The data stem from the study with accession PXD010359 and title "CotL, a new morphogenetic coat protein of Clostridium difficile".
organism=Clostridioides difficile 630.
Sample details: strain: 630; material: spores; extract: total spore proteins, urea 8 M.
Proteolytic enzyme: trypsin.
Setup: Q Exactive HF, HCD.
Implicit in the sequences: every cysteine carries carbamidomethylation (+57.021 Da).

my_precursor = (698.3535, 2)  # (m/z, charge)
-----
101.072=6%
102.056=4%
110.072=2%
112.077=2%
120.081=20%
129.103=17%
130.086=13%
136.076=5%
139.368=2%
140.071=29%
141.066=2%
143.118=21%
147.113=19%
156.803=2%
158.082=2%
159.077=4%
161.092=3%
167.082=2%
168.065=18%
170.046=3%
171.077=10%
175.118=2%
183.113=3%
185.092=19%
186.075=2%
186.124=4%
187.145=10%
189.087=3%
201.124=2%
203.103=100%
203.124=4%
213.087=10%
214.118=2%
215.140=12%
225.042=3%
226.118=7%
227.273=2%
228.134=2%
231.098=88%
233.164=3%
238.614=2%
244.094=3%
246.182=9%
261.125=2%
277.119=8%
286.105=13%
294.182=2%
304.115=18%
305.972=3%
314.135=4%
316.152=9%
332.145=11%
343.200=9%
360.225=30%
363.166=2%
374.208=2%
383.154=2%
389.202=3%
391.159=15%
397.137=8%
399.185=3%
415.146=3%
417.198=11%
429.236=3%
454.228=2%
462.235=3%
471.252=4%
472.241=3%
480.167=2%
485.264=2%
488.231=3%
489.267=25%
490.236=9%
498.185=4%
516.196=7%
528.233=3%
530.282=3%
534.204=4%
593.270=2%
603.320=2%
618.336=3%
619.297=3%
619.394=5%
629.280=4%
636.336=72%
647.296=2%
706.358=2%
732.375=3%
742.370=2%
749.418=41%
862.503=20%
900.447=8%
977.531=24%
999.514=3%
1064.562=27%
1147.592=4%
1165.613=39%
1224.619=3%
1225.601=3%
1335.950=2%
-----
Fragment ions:
ion	m/z
y1 +K	147.113
y2 +V	246.182
y3 +N	360.225
y4 +E	489.267
y5 +F	636.336
y6 +I	749.418
y7 +L	862.503
y8 +D	977.531
y9 +S	1064.562
y10 +T	1165.613
b2 +TE	231.098
b3 +T	332.145
b5 +SD	534.204
y1-18	129.103
y1-17	130.086
y3-17	343.200
y4-18	471.252
y4-17	472.241
y10-18	1147.592
b2-18	213.087
b3-18	314.135
b5-18	516.196
b6-18	629.280
b7-18	742.370
a2	203.103
int TS-28	161.092
int TS-18	171.077
int NV-28	186.124
int TS	189.087
int NV	214.118
int EN	244.094
int FE	277.119
int TSD-18	286.105
int TSD	304.115
int SDL	316.152
int FEN	391.159
int TSDL	417.198
int SDLI	429.236
imm E	102.056
imm F	120.081
Possible peptides:
  TETSDLIFENVK (prob. 99%)
Monoisotopic mass: 1394.6929 Da
Precursor mass error: -0.3 ppm
Share of listed intensity explained: 72%
Backbone bonds with an ion: 10 of 11
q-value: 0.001
Protein: Acyl-CoA dehydrogenase, short-chain specific (acdB, Q188I5)
Protein positions: 205-216
Observed mass: 1394.692 Da
Residues whose order the peaks leave open: T1-E2